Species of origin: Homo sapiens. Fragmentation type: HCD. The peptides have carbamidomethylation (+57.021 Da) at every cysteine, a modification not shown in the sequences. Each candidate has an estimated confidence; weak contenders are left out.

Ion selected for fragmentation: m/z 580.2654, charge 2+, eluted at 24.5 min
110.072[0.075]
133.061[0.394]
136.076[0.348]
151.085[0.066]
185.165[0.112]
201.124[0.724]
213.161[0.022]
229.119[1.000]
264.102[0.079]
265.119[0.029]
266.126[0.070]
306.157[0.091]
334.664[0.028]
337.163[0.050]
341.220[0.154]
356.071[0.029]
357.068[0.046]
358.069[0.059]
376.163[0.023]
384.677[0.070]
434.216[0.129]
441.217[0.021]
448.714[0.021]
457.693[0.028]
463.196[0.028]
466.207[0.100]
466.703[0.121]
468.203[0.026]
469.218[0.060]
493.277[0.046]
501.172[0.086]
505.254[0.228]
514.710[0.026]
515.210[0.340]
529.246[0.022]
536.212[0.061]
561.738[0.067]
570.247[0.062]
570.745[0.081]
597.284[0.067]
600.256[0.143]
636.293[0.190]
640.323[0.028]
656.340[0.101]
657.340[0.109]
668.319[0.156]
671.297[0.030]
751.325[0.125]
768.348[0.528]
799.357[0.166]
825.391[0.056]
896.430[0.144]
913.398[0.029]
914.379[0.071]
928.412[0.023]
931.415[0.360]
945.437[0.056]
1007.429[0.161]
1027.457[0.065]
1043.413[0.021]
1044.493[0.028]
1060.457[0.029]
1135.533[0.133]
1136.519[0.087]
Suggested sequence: VEYPAHQAMN
Match probability: 99%
PTMs: none; Elemental formula: C50H74N14O16S; Matched intensity: 67%; Cleavages seen: 9 of 9; Source protein: Neuroendocrine protein 7B2 (SCG5, P05408); Protein positions: 58-67; Species: Homo sapiens; Order not shown by the fragments: none
Peaks accounted for: b2 (229.119), a2 (201.124), y7 (768.348), y1 (133.061), y8 (931.415), immonium Y (136.076), int. PAHQA (505.254), int. PAHQAM (636.293), b8 (896.430), y5 (600.256), int. PAHQ (434.216), y7-NH3 (751.325), y8++ (466.207), int. PAH (306.157), y2 (264.102), immonium H (110.072), y8-NH3 (914.379), y7++ (384.677), int. HQ (266.126), b9 (1027.457), int. YPAH (469.218), b7 (825.391), int. AHQ (337.163), y6 (671.297), y9 (1060.457), y8-NH3++ (457.693), y4 (463.196), int. HQAM (468.203), y7-NH3++ (376.163), b8++ (448.714)